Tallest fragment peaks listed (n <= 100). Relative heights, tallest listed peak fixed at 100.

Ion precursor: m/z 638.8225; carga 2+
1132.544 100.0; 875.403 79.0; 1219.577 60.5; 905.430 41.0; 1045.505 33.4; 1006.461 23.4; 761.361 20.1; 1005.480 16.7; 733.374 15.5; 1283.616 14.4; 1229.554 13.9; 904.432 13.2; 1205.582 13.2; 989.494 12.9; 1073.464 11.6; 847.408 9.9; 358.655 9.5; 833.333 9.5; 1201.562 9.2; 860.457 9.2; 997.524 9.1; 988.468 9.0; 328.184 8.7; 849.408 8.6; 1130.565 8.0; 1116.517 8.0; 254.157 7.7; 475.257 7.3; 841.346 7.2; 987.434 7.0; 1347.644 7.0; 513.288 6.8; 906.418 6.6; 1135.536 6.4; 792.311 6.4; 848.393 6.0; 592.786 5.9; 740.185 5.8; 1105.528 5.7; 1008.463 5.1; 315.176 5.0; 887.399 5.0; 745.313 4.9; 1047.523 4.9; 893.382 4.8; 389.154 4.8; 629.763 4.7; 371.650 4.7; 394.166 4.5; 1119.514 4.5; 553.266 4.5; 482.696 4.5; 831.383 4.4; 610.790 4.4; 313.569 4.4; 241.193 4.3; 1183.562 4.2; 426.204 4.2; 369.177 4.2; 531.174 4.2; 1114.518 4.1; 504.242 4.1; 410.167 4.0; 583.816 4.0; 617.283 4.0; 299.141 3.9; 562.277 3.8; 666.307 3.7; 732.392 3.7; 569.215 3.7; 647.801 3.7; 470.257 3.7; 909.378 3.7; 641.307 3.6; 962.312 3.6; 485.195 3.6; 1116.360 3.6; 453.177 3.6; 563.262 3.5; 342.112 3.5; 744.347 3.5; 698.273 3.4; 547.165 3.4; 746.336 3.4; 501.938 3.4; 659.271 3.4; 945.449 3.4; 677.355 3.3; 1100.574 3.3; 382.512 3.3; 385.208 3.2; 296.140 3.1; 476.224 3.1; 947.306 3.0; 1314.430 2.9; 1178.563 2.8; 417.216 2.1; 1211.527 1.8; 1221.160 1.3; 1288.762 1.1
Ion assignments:
  475.257 y(4)+
  562.277 y(5)+
  732.392 y(7)+
  847.408 y(8)+
  904.432 y(9)+
  1005.480 y(10)+
  1205.582 y(12)+
  887.399 y(9)-NH3+
  988.468 y(10)-NH3+
Sequences that fit:
- ATVTGDGLSQEAK (confidence 90%)
PTMs: none | Mass error: -0.2 ppm | Cleavages seen: 7 of 12 | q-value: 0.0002 | Protein's organism: Escherichia coli | Neutral mass: 1275.630 Da

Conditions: Source species: Escherichia coli. Tryptic digest of Escherichia coli proteins was fractionated by strong cation exchange (SCX) StageTips and measured on a trapped ion mobility instrument. The data serve to test a model that predicts peptide collision cross section (CCS) values. Conditions of this sample: run type: fraction series; extract: tryptic digest, SCX StageTip fractionation; fraction: SCX fraction 2. Proteolytic enzyme: trypsin. Acquired on timsTOF Pro.